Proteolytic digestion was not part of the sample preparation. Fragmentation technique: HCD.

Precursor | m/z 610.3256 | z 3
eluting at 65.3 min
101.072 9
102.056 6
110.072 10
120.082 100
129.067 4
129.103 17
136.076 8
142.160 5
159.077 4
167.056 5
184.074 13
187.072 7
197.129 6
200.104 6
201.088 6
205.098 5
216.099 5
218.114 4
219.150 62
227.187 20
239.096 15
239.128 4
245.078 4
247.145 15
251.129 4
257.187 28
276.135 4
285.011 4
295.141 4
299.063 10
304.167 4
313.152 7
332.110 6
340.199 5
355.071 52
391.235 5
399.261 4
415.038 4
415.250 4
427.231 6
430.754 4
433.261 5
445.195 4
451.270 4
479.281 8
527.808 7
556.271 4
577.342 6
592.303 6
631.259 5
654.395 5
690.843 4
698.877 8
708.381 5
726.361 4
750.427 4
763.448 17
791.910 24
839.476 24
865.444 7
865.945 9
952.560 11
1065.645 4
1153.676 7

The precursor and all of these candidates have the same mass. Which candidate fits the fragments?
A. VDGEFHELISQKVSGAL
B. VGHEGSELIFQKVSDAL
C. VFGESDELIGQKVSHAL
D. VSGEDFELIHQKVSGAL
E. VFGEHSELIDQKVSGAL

C, that is, VFGESDELIGQKVSHAL.

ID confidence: very strong, 99%
Fragment annotation: {"340.199": "y3", "427.231": "y4", "654.395": "y6", "839.476": "y8", "952.560": "y9", "1065.645": "y10", "698.877": "y13++", "791.910": "y15++", "865.444": "y16++", "247.145": "b2", "304.167": "b3", "219.150": "a2", "159.077": "int(GE-CO)", "187.072": "int(GE)", "205.098": "int(FG)", "245.078": "int(DE)", "332.110": "int(ESD)", "445.195": "int(SDEL)", "101.072": "immonium Q", "102.056": "immonium E", "110.072": "immonium H", "120.082": "immonium F", "865.945": "y16++ iso1"}